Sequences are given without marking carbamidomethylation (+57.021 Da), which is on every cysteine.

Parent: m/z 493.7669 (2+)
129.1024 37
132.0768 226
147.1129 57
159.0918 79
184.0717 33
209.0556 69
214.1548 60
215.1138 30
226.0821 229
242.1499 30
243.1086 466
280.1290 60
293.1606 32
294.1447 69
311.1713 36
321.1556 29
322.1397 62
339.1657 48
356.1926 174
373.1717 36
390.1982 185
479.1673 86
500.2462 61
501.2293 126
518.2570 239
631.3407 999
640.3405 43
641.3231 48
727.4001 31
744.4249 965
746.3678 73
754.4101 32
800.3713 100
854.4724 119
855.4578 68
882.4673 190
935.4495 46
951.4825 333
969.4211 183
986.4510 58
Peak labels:
ion	m/z
y1 +K	147.1129
y3 +NE	390.1982
y4 +Q	518.2570
y5 +L	631.3407
y6 +I	744.4249
b2 +NQ	243.1086
b3 +I	356.1926
y1-H2O	129.1024
y3-NH3	373.1717
y4-H2O	500.2462
y4-NH3	501.2293
y6-NH3	727.4001
y7-H2O	854.4724
y7-NH3	855.4578
b2-NH3	226.0821
b3-NH3	339.1657
a2	215.1138
int QI-CO	214.1548
int QI	242.1499
Top hit: NQILQNEK
Probability: 0.99
Elemental formula: C41H71N13O15; Calculated mass: 985.5193 Da; Error: -0.0 ppm; Explained intensity: 68%; From protein: Myosin-10 (MYH10, P35580); Position in protein: 938-945; Residues the ladder does not order: N1-Q2, N6-E7

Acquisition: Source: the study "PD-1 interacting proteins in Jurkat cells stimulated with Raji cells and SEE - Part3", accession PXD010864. Sample origin: Homo sapiens. Recorded for this sample: strain: Jurkat T cells with Raji B cells; material: cell lysate; extract: Strep-Tactin affinity purification of PD-1 complexes. Digestion of the proteins employed trypsin. The experiment used Orbitrap Fusion Lumos as its mass spectrometer. Where isotope peaks gave a fragment's charge, it was converted to its singly charged m/z.